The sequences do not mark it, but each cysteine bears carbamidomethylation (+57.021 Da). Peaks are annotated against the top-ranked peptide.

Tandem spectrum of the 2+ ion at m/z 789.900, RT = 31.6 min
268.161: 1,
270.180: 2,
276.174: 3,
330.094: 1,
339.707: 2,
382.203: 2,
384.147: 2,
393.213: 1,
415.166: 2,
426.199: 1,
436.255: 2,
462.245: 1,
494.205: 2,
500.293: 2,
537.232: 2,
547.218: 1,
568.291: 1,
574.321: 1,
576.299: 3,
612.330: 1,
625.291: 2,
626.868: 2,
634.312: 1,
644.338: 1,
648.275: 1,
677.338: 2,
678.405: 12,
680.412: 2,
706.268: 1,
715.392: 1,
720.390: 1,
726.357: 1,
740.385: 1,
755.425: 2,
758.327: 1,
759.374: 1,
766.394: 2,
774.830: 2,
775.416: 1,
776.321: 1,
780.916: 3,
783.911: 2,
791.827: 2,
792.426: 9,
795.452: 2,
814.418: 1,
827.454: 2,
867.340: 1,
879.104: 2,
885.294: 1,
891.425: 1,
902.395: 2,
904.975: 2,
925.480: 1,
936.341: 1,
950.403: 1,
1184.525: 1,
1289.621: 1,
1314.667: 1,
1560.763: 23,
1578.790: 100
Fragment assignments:
- 678.41: y5
- 576.30: y10^2
- 775.42: y6-H2O
- 891.43: y7-NH3
- 625.29: y11-NH3^2
- 1578.79: precursor
Leading candidate: QIADSGVDDSIFRR
Match confidence: uncertain, 60%
Also possible: other [uncertain, 40%]

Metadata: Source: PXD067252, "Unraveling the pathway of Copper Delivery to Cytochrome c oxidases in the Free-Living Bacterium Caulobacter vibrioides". The sample was prepared from Caulobacter vibrioides NA1000. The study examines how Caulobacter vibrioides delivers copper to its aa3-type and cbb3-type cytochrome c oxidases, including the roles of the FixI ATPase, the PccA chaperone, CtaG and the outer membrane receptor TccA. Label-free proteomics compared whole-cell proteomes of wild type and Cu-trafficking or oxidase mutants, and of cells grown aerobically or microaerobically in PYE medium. Recorded for this sample: strain: NA1000; material: whole cells. Protease: trypsin. Data were collected on timsTOF Pro.